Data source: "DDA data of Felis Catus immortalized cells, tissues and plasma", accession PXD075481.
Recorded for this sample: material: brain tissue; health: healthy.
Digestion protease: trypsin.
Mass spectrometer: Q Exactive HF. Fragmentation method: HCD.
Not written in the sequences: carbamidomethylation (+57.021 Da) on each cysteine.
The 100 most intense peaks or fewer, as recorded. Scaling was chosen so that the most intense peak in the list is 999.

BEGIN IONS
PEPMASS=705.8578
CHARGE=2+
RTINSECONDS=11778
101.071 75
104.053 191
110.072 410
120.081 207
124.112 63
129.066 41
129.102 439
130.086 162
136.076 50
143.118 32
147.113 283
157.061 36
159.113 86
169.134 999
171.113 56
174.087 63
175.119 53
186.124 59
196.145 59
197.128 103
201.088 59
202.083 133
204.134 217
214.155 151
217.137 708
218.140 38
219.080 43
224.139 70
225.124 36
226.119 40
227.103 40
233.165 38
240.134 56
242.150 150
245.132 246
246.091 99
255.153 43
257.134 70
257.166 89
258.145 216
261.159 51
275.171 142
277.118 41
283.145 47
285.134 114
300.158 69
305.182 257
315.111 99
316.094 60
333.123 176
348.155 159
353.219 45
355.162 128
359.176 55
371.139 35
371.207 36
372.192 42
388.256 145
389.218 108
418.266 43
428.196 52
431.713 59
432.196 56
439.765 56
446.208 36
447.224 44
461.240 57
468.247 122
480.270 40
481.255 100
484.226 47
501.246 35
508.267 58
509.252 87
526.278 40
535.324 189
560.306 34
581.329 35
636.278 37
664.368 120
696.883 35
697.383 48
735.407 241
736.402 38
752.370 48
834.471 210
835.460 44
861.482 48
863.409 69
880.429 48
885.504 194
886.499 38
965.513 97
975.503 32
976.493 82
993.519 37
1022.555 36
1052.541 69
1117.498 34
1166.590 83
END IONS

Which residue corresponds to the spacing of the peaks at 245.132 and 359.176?
The gap amounts to 114.044; the matching residue is asparagine (N) at residue mass 114.043.

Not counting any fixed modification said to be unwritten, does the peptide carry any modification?
No modifications to list.

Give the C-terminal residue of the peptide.
Lysine, symbol K.

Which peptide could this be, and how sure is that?
1) LMNSMVAEFLQK | 0.99

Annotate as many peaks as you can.
101.071: Q immonium
104.053: M immonium
120.081: F immonium
129.102: y1-H2O
130.086: y1-NH3
147.113: y1
217.137: a2
218.140: a2 isotope
245.132: b2
258.145: y2-NH3
275.171: y2
300.158: internal-VAE
315.111: internal-MNS-H2O
333.123: internal-MNS
348.155: internal-AEF
359.176: b3
388.256: y3
389.218: internal-FLQ
428.196: b4-H2O
446.208: b4
447.224: internal-VAEF
461.240: internal-AEFL
535.324: y4
664.368: y5
735.407: y6
834.471: y7
965.513: y8
1052.541: y9
1166.590: y10